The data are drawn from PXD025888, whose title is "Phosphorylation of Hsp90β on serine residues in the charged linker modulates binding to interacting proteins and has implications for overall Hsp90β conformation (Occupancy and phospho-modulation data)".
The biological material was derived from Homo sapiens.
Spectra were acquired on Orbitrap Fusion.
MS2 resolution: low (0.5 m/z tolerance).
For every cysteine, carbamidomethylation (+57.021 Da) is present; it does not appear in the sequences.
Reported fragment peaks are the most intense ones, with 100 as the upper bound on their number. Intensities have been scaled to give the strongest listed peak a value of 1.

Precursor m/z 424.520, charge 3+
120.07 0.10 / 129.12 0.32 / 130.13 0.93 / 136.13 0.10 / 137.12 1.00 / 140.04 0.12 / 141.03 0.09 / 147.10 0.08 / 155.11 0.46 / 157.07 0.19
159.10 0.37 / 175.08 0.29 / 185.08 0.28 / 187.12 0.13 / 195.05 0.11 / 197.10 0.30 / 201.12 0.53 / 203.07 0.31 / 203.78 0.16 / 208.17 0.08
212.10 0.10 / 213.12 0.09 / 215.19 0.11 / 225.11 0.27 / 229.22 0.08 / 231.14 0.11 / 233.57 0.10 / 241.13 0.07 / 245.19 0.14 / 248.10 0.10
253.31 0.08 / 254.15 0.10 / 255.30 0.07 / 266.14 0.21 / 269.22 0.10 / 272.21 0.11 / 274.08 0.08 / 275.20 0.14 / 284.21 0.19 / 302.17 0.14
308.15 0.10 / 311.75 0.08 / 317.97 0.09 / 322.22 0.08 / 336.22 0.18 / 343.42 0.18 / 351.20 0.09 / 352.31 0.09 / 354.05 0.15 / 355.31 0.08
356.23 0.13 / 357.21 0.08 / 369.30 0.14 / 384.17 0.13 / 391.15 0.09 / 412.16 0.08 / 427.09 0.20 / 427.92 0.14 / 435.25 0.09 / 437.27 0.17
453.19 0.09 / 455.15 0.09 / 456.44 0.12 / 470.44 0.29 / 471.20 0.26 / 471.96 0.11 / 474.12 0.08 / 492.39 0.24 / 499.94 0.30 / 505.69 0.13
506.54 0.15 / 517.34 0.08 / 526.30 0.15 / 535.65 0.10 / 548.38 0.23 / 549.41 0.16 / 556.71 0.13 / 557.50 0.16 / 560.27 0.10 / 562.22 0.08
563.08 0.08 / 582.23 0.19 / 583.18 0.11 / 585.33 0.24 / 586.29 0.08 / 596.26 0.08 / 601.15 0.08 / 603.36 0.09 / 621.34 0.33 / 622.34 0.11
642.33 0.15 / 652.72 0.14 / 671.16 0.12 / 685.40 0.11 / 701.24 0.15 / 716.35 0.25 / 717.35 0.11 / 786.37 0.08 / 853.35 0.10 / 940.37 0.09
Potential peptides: {"TTESHMDWEK(+8)": "99%"}
Modified residues: a heavy SILAC label on K10
Molecular formula: C47[13C]6H78N12[15N]2O20S
Intensity explained: 23%
Backbone bonds with an ion: 7 of 9
From protein: Nucleolar transcription factor 1 (UBTF, P17480)
Location: 48-57
Organism: Homo sapiens
Observed mass: 1270.538 Da
Order not fixed by the main ion series: D7-W8
Peaks accounted for:
| m/z | ion |
|---|---|
| 137.12 | y1-H2O+ |
| 155.11 | y1+ |
| 159.10 | imm W |
| 185.08 | b2-H2O+ |
| 203.07 | b2+ |
| 266.14 | y2-H2O+ |
| 284.21 | y2+ |
| 585.33 | y4+ |
| 586.29 | y4+ M+1 |
| 716.35 | y5+ |
| 717.35 | y5+ M+1 |
| 853.35 | y6+ |
| 940.37 | y7+ |